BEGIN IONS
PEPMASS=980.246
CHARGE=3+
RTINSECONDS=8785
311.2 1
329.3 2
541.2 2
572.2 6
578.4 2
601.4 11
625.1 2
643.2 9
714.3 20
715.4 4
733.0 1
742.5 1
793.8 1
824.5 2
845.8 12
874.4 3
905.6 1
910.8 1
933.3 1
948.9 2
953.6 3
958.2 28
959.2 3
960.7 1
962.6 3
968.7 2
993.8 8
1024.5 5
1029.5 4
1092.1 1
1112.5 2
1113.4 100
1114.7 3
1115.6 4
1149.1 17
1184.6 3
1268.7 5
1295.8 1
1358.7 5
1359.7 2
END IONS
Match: (+42.01)-METPAAAPAAAPAVPAALPALAPIK(+229.16)K(+229.16) [90%]
Molecular formula: C130[13C]8H230N30[15N]2O35S
Matched intensity: 77%
Backbone bonds with an ion: 8 of 25
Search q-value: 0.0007
From protein: Lupus La protein (PAPYR_6910, A0ABQ8UE43)
Stretches of unproven order: M1-T3, P4-A5, P8-A10, P12-V14, P15-L18, P19-K26
Fragment matches:
- 572.2: b5
- 643.2: b6
- 714.3: b7
- 715.4: b7 M+1
- 824.5: y12²⁺
- 845.8: y23³⁺
- 953.6: b10
- 958.2: y15²⁺
- 993.8: y16²⁺
- 1024.5: b11
- 1113.4: y19²⁺
- 1149.1: y20²⁺
- 1268.7: y23²⁺
- 1295.8: y8

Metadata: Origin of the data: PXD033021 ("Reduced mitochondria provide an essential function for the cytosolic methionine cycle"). organism=Paratrimastix pyriformis. The sample: material: cells; tmt channels: differential centrifugation subcellular fractions (LOPIT). Cleavage enzyme: trypsin. Spectra from Orbitrap Fusion, fragmentation method CID. The fragment scans are low resolution (about ±0.5 m/z).